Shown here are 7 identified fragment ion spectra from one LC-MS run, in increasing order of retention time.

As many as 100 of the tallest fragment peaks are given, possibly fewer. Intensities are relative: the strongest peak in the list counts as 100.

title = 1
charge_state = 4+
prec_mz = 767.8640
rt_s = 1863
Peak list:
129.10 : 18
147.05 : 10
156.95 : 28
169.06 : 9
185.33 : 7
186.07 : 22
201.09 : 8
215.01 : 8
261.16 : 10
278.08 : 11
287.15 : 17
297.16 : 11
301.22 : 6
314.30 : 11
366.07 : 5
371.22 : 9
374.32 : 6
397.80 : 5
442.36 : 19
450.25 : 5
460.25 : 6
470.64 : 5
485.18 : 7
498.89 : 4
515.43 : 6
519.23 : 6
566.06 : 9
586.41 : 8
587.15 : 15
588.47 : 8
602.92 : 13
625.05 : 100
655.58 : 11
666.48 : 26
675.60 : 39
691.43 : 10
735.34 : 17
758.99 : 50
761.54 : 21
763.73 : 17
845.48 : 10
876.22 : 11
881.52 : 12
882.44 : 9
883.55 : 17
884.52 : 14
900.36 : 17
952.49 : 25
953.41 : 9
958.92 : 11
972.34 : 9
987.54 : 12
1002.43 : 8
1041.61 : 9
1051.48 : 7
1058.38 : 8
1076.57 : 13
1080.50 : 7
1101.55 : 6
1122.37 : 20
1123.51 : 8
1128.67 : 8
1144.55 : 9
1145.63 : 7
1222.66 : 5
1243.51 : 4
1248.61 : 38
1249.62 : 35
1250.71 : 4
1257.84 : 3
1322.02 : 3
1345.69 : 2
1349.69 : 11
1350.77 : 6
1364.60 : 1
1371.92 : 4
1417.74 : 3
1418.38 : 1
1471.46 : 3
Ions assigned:
  129.10 a1
  371.22 b3-H2O
  442.36 b9^2+
  515.43 y9^2+
  625.05 y5
  675.60 y12^2+
  763.73 precursor-H2O^4+
  883.55 b9
  952.49 b20^2+
  972.34 y8
  1101.55 b11
  1222.66 b25^2+
  1371.92 b15
Peptide call: RCEGAGPVLFAVGGGSLFAIHGDCEAYDTR
Reliability: highly likely, 85%
Intensity explained: 27% | Taxon: Mus musculus

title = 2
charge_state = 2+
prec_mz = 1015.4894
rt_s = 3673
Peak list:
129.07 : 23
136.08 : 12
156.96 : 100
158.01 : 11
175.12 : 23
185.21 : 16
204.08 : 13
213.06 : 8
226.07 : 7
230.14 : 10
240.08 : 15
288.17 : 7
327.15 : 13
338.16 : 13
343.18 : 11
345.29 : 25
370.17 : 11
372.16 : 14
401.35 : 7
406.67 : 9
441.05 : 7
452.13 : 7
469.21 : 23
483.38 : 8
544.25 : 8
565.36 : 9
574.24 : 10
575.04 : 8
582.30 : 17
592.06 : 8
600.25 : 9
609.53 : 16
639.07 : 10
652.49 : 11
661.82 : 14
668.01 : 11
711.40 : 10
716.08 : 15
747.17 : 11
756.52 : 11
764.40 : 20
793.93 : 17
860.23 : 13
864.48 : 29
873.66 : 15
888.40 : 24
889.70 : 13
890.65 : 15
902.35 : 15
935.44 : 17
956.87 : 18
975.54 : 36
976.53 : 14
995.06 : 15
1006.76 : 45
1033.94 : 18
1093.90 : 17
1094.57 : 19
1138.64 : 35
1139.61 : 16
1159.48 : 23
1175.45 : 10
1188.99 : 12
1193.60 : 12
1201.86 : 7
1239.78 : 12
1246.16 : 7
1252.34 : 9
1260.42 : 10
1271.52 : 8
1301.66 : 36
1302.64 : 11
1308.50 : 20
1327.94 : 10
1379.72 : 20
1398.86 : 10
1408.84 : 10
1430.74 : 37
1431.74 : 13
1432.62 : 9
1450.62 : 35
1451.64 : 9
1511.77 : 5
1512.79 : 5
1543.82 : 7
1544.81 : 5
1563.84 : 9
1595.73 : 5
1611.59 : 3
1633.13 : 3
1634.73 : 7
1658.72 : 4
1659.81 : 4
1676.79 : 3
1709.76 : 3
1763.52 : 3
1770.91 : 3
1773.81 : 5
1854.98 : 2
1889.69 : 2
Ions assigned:
  136.08 imm(Y)
  175.12 y1
  230.14 a2
  240.08 b2-H2O
  288.17 y2
  372.16 b3
  401.35 y3
  469.21 b4-H2O
  582.30 b5-H2O
  600.25 b5
  711.40 b6-H2O
  716.08 y11^2+
  864.48 a7
  888.40 y7
  975.54 y8
  976.53 y8 isotope
  1006.76 precursor-H2O^2+
  1138.64 y9
  1139.61 y9 isotope
  1271.52 b10
  1301.66 y10
  1302.64 y10 isotope
  1430.74 y11
  1431.74 y11 isotope
  1543.82 y12
  1544.81 y12 isotope
  1611.59 b13-H2O
  1658.72 y13
  1659.81 y13 isotope
Peptide call: EKNDIEYYSETQELLR
Reliability: almost certain, 99%
Intensity explained: 35% | Taxon: Mus musculus

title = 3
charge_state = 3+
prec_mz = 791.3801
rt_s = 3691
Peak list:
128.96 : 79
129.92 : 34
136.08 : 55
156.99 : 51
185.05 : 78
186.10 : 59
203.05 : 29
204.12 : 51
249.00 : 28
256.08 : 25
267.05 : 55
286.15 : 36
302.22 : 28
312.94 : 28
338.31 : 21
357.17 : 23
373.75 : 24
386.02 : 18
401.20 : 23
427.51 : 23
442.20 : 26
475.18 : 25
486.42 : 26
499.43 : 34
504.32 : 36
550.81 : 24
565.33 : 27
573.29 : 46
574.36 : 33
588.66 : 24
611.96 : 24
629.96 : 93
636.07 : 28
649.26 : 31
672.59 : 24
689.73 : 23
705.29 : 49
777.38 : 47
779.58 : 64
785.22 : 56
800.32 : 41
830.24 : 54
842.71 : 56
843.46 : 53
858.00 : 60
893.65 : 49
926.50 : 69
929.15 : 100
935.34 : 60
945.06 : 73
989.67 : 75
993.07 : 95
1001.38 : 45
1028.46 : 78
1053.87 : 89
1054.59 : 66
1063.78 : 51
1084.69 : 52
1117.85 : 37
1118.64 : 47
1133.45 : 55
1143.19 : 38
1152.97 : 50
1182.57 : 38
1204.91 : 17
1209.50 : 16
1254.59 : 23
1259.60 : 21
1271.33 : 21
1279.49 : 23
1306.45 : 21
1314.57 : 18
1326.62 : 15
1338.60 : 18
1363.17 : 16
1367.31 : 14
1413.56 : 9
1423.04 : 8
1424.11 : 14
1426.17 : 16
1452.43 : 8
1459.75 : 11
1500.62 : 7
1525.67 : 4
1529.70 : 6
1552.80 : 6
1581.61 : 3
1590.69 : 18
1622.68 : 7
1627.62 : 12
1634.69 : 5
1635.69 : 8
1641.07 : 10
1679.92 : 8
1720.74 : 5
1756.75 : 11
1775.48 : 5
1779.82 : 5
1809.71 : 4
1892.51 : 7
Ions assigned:
  204.12 y2
  249.00 b2-H2O
  267.05 b2
  573.29 b9^2+ or y16^3+
  629.96 b10^2+
  858.00 b14^2+
  893.65 b15^2+
  929.15 b16^2+
  989.67 y18^2+
  993.07 b17^2+
  1028.46 b18^2+
  1053.87 y19^2+
  1117.85 y20^2+
  1338.60 b11-NH3
Peptide call: HEQNFADRFLPDDEAAQALGK
Reliability: almost certain, 99%
Intensity explained: 26% | Taxon: Mus musculus

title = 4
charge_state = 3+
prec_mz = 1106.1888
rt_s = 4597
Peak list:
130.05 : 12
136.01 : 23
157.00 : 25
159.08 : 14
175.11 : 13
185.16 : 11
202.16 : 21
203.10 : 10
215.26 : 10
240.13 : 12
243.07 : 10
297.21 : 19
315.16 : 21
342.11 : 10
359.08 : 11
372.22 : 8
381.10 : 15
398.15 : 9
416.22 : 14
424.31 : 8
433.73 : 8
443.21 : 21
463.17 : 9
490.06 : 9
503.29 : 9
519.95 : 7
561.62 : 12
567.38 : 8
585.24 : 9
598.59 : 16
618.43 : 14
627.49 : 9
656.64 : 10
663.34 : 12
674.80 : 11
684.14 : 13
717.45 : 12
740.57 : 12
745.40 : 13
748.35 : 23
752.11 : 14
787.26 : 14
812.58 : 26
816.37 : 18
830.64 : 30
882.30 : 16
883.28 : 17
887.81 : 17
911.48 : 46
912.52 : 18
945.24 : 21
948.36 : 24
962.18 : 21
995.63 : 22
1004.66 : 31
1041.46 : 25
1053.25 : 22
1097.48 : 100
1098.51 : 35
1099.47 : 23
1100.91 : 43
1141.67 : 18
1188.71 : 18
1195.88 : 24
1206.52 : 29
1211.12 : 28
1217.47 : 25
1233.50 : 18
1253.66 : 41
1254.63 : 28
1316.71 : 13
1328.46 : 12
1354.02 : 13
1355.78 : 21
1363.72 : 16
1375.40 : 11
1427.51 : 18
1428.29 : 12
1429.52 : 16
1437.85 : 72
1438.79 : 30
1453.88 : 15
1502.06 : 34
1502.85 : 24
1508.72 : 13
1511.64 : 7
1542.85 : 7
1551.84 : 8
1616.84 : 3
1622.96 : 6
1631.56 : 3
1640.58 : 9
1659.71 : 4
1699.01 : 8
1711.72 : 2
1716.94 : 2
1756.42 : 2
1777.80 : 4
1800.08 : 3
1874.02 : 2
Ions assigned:
  136.01 imm(Y)
  175.11 y1
  185.16 b2-NH3
  202.16 b2
  297.21 b3-H2O
  315.16 b3
  359.08 y3
  372.22 b4
  416.22 y4
  443.21 b5
  503.29 y5
  627.49 b7 or y13^2+
  684.14 y14^2+
  748.35 b15^2+ or y15^2+
  911.48 y9 or y17^2+
  1097.48 y11
  1098.51 y11 isotope
  1253.66 y13
  1254.63 y13 isotope
  1437.85 y27^2+
  1502.06 y29^2+
Peptide call: NSLGAPSALDRGENLYYEIGVGEGTSYSGPSR
Reliability: highly likely, 90%
Intensity explained: 33% | Taxon: Mus musculus

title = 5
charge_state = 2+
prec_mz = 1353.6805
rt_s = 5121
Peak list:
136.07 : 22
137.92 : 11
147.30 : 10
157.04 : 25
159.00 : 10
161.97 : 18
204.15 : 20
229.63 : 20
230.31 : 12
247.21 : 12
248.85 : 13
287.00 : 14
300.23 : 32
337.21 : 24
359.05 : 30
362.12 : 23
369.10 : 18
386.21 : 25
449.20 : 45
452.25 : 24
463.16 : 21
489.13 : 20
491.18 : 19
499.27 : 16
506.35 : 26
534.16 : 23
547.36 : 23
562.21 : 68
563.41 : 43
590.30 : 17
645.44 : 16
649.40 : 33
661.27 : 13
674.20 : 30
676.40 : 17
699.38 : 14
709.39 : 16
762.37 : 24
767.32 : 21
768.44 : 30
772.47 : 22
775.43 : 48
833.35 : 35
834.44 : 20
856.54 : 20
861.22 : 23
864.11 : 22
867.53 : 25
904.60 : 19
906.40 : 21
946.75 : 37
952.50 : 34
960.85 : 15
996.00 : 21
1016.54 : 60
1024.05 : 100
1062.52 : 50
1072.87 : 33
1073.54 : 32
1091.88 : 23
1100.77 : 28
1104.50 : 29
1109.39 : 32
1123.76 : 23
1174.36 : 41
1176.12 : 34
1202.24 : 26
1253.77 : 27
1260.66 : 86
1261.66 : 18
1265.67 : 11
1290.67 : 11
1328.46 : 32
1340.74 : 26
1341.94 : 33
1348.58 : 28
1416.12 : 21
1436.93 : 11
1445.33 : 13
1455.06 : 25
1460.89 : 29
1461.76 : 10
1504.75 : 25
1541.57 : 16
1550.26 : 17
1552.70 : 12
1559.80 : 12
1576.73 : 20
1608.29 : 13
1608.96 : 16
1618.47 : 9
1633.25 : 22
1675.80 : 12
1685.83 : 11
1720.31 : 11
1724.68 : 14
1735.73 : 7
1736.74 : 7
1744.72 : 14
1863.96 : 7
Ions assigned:
  136.07 imm(Y)
  300.23 b3
  463.16 b4
  562.21 b5
  563.41 y5
  661.27 b6 or y6-NH3
  775.43 y7
  904.60 y8
  946.75 y18^2+
  1062.52 y10
  1072.87 y21^2+
  1260.66 y12
  1460.89 y14
  1461.76 y14 isotope
  1559.80 y15
Peptide call: LADYVVPGCQTVLSPTASEPDTTLTK
Reliability: almost certain, 99%
Intensity explained: 22% | Taxon: Mus musculus

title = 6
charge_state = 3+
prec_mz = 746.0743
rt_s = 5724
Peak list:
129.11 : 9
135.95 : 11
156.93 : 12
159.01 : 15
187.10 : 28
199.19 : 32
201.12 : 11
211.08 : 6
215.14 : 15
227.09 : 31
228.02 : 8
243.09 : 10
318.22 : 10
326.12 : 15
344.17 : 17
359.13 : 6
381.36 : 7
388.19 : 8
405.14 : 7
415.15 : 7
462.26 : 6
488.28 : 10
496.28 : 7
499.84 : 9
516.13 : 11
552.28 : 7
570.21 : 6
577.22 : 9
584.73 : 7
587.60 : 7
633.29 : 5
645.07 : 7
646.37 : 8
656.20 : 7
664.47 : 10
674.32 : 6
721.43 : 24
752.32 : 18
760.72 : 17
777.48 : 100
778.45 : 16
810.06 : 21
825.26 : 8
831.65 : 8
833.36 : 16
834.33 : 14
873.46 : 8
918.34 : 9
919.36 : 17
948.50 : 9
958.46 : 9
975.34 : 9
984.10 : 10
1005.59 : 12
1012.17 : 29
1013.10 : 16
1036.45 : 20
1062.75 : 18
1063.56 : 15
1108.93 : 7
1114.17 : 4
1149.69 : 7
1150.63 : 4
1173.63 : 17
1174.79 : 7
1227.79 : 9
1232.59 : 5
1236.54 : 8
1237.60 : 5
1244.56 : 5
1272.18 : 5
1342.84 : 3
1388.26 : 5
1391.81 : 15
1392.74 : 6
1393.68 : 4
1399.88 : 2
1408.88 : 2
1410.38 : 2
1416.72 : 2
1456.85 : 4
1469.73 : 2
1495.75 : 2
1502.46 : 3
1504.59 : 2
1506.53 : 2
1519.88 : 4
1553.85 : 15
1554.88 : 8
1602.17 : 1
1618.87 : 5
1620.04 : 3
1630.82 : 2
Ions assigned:
  129.11 y1-H2O
  135.95 imm(Y)
  199.19 a2
  227.09 b2
  381.36 y3
  496.28 y4
  552.28 b5-H2O
  570.21 b5
  721.43 y6
  777.48 y14^2+
  1005.59 y18^2+
  1036.45 y9
  1149.69 y10
  1150.63 y10 isotope
  1236.54 y11
  1237.60 y11 isotope
  1399.88 y12
  1456.85 y13
  1553.85 y14
  1554.88 y14 isotope
Peptide call: LLLETLPGYSLSLDPKDFSK
Reliability: almost certain, 99%
Intensity explained: 32% | Taxon: Mus musculus

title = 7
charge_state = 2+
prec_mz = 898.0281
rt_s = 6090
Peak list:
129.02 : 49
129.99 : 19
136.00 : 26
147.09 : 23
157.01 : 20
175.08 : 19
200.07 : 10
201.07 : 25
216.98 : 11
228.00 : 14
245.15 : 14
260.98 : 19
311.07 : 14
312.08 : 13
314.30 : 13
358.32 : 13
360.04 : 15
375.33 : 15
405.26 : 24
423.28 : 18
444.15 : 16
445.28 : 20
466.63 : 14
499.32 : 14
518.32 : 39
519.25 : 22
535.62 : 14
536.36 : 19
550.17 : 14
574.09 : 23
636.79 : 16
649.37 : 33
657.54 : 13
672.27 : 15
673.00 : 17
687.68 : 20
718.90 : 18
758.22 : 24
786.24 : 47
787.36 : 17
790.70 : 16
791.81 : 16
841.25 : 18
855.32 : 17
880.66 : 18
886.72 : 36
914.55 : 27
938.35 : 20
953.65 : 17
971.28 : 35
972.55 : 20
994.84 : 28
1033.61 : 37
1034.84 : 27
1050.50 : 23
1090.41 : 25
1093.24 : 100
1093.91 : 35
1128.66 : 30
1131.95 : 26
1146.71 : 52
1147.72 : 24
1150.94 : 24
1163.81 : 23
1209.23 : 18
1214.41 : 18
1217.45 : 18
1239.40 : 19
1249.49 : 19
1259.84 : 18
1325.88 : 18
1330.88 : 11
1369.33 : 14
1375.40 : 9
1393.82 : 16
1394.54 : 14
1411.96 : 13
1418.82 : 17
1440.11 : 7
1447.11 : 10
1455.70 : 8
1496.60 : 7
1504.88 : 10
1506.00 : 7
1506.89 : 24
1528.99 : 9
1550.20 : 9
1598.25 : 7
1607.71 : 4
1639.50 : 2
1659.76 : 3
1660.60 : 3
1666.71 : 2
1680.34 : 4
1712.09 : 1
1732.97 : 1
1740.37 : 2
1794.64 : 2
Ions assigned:
  175.08 y1
  405.26 b4-H2O
  423.28 b4
  499.32 y4-NH3
  518.32 b5-H2O
  536.36 b5
  574.09 y10^2+
  649.37 b6
  786.24 y14^2+
  886.72 y8
  1033.61 y9
  1146.71 y10
  1147.72 y10 isotope
  1259.84 y11
  1455.70 y13-H2O
Peptide call: [Gln->pyro-Glu]-QLPTLILFQGGKEVIR
Reliability: almost certain, 98%
Intensity explained: 23% | Taxon: Mus musculus

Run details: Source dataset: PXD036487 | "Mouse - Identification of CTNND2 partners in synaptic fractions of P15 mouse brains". Species of origin: Mus musculus. Sample conditions: strain: Swiss; material: brain synaptic membrane fraction; time: postnatal day 15. The digest was prepared with trypsin. Measured on Orbitrap Fusion (HCD). Fragment masses are of low resolution, good to about 0.5 m/z.